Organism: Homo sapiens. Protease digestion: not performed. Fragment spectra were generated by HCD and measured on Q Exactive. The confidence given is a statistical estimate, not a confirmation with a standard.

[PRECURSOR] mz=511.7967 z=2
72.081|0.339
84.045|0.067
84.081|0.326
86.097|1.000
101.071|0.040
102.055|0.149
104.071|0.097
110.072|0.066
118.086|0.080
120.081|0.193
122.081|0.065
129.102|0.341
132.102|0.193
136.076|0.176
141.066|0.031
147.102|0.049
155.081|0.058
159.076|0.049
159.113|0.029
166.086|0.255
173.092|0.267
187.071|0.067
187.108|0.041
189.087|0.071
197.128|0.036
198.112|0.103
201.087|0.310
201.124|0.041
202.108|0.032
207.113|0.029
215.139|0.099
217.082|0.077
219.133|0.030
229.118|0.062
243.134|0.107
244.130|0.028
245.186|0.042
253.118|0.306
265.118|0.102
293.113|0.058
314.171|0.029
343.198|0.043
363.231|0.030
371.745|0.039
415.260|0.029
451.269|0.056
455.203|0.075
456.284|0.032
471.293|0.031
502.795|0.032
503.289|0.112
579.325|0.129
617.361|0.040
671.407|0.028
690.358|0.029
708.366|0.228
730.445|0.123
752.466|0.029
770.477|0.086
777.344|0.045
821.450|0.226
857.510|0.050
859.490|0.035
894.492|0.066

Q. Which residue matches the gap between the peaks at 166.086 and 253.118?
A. With a residue mass of 87.032, serine (S) matches the gap of 87.032.

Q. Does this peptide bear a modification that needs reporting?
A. Nope.

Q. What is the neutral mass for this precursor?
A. Take the m/z, subtract 1.00728, multiply what remains by 2, and you get 1021.579 Da.

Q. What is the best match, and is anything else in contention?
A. KDVKISVSF (prob. 99%)

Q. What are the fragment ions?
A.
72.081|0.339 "immonium V"
84.045|0.067 "unknown"
84.081|0.326 "immonium K-17"
86.097|1.000 "immonium L/I"
101.071|0.040 "unknown"
102.055|0.149 "unknown"
104.071|0.097 "unknown"
110.072|0.066 "unknown"
118.086|0.080 "unknown"
120.081|0.193 "immonium F"
122.081|0.065 "unknown"
129.102|0.341 "unknown"
132.102|0.193 "unknown"
136.076|0.176 "unknown"
141.066|0.031 "unknown"
147.102|0.049 "unknown"
155.081|0.058 "unknown"
159.076|0.049 "unknown"
159.113|0.029 "unknown"
166.086|0.255 "y1"
173.092|0.267 "unknown"
187.071|0.067 "unknown"
187.108|0.041 "unknown"
189.087|0.071 "unknown"
197.128|0.036 "unknown"
198.112|0.103 "unknown"
201.087|0.310 "unknown"
201.124|0.041 "unknown"
202.108|0.032 "unknown"
207.113|0.029 "unknown"
215.139|0.099 "unknown"
217.082|0.077 "unknown"
219.133|0.030 "unknown"
229.118|0.062 "unknown"
243.134|0.107 "unknown"
244.130|0.028 "b2"
245.186|0.042 "unknown"
253.118|0.306 "y2"
265.118|0.102 "unknown"
293.113|0.058 "unknown"
314.171|0.029 "unknown"
343.198|0.043 "b3"
363.231|0.030 "unknown"
371.745|0.039 "unknown"
415.260|0.029 "unknown"
451.269|0.056 "unknown"
455.203|0.075 "unknown"
456.284|0.032 "internal DVKI"
471.293|0.031 "b4"
502.795|0.032 "parent-18^2"
503.289|0.112 "parent-17^2"
579.325|0.129 "unknown"
617.361|0.040 "unknown"
671.407|0.028 "b6"
690.358|0.029 "unknown"
708.366|0.228 "unknown"
730.445|0.123 "unknown"
752.466|0.029 "b7-18"
770.477|0.086 "b7"
777.344|0.045 "unknown"
821.450|0.226 "unknown"
857.510|0.050 "b8"
859.490|0.035 "unknown"
894.492|0.066 "y8"
Probable second peptide in the scan: AEIEQYRL/2 at m/z 511.27, with y1 132.102, b2 201.087, b3 314.171, y3 451.269, y4 579.325, y5 708.366, y6 821.450